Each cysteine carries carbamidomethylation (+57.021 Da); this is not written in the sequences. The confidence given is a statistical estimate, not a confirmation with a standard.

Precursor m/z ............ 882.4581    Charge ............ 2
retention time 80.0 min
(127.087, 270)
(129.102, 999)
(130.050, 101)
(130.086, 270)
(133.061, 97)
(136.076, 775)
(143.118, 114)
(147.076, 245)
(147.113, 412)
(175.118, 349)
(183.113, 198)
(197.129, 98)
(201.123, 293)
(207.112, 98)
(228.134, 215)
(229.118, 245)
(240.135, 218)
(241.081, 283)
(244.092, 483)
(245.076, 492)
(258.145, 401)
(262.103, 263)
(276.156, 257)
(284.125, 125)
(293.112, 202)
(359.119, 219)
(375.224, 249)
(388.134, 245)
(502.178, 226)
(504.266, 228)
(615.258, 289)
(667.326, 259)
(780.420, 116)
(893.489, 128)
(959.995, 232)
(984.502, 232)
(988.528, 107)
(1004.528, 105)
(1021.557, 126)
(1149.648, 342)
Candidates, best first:
1. (ac)-TDENLKQLLYEVEK	99%
Observed mass: 1762.902 Da
Stretches of unproven order: T1-E3
Labelled peaks:
129.102	y1-H2O
130.086	y1-NH3
136.076	Imm-Y
147.113	y1
201.123	internal EV-CO
228.134	internal NL
229.118	internal EV
241.081	b2-H2O
244.092	internal EN
245.076	internal DE
258.145	y2-H2O
276.156	y2
293.112	internal YE
359.119	internal DEN
375.224	y3
388.134	b3
502.178	b4
504.266	y4
615.258	b5
667.326	y5
780.420	y6
893.489	y7
984.502	b8
1004.528	y8-NH3
1021.557	y8
1149.648	y9

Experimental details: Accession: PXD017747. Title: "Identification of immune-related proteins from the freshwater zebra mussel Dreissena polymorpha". In terms of species, the sample is from Dreissena polymorpha. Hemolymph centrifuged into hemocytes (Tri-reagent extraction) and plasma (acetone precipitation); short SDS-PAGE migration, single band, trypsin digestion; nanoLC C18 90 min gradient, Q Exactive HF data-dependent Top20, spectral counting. Digestion protease: trypsin. Data acquired on Q Exactive HF.